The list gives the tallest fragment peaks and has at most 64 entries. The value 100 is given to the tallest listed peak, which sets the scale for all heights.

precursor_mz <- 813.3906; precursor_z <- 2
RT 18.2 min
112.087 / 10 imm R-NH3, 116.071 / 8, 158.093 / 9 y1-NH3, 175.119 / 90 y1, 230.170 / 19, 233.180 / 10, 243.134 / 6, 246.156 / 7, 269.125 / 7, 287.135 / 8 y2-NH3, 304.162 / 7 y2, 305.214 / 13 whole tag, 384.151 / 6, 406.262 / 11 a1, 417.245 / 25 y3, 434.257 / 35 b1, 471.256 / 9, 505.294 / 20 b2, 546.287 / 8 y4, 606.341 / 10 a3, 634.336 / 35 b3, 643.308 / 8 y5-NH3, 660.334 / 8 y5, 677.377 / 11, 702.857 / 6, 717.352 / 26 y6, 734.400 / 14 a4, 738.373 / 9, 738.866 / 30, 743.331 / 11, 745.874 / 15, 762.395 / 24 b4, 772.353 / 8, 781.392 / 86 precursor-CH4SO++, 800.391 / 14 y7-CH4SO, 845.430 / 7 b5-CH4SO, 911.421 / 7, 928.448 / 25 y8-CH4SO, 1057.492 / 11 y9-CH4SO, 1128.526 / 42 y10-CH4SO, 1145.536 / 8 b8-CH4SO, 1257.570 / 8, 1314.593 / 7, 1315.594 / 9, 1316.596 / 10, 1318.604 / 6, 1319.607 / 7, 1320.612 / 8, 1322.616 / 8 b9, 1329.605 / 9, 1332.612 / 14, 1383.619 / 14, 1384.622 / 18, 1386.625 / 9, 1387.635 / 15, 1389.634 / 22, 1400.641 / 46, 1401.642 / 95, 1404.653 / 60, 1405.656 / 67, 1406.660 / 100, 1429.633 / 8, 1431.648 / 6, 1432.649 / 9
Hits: {"(+304.21)-EAEQM(+15.99)GNELER": "99%"}
Mods: a TMTpro tag on the N-terminus and oxidation on M5 | Molecular formula: C59[13C]7H109N17[15N]2O26S | Precursor mass error: -1.3 ppm | Explained intensity: 44% | Cleavages seen: 10 of 10 | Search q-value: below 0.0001 | Protein match: Nuclear mitotic apparatus protein 1 (NUMA1, Q14980) | Residues: 973-983 | Order not fixed by the main ion series: none

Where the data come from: Species: Homo sapiens. Recorded for this sample: strain: LNCaP; material: nuclear lysate. Cleavage enzyme: trypsin. The spectra come from Orbitrap Exploris 480, and fragmentation was by HCD.